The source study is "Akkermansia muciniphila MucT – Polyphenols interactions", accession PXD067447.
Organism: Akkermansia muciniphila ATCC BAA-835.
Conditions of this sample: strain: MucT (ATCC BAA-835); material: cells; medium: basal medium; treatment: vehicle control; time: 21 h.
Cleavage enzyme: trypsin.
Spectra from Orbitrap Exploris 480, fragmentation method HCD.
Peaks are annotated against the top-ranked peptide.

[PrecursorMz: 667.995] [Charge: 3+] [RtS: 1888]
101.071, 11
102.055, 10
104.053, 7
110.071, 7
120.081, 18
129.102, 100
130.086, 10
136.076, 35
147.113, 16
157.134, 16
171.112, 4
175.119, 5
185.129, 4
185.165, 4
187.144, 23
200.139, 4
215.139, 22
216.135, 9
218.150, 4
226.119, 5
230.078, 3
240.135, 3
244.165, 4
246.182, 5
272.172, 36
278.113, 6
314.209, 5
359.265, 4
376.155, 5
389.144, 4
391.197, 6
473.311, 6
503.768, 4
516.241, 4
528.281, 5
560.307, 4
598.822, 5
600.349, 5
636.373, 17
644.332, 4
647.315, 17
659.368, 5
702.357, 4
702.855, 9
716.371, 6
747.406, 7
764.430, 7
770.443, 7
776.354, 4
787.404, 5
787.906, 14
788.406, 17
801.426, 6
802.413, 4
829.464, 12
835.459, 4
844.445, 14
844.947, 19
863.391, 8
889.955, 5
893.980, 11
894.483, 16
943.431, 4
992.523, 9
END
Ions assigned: 272.172 -> y(2) | 136.076 -> Y immonium | 120.081 -> F immonium | 647.315 -> y(5) | 829.464 -> b(8) | 102.055 -> E immonium | 992.523 -> b(9) | 863.391 -> y(7) | 104.053 -> M immonium | 716.371 -> b(7) | 175.119 -> y(1) | 200.139 -> b(2) | 776.354 -> y(6)
First choice: KAINTMGLYFSEPYDPR
Estimated confidence: 0.99
Lower-ranked matches: none
Modifications: none
Chemical formula: C91H136N22O27S
Theoretical neutral mass: 2000.9666 Da
Matched intensity: 26%
Bond coverage: 9 of 16
From protein: Alpha/beta hydrolase (Amuc_0194, B2UM89)
Residues: 231-247
Organism: Akkermansia muciniphila
Observed mass: 2000.963 Da
Residues whose order the peaks leave open: K1-A2, I3-G7, P13-D15